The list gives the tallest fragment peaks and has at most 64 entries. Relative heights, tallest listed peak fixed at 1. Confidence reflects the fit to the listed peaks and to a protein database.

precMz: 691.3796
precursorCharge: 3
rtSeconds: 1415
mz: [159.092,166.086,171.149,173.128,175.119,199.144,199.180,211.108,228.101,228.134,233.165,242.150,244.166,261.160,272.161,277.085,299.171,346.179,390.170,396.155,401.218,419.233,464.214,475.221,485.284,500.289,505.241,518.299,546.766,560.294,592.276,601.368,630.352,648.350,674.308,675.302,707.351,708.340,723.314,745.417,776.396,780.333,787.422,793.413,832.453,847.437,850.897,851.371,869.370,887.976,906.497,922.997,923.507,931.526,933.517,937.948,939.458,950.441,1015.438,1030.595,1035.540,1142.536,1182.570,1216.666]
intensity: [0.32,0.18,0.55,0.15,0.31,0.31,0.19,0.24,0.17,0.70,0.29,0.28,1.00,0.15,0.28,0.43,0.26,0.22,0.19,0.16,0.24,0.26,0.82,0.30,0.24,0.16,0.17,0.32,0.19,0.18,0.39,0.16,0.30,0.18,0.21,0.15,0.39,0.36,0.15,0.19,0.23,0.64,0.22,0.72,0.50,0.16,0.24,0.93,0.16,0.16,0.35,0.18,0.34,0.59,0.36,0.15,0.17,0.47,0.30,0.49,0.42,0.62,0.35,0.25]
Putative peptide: VQASIAANTWVVSGSPQTKK
Chance of being right: 0.90
PTMs: none; Chemical formula: C91H150N26O29; Calculated monoisotopic mass: 2071.1062 Da; Precursor mass error: +5.2 ppm; Precursor neutral mass: 2071.117 Da; Stretches of unproven order: V1-Q2, S4-I5, A6-T9, G14-S15, P16-K20
Assigned peaks: 159.092 Imm-W; 211.108 b2-17; 228.134 b2; 299.171 b3; 601.368 y5; 745.417 y7; 787.422 y15(2+); 832.453 y8; 922.997 y18(2+); 923.507 y18(2+) isotope; 931.526 y9; 1030.595 y10; 1216.666 y11

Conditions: The sample was sourced from Nicotiana benthamiana. The sample: material: leaf; treatment: AZD-8055 (TOR inhibitor); dose: 10 µM. Digestion enzyme: trypsin. MS/MS on Q Exactive, fragmentation by HCD.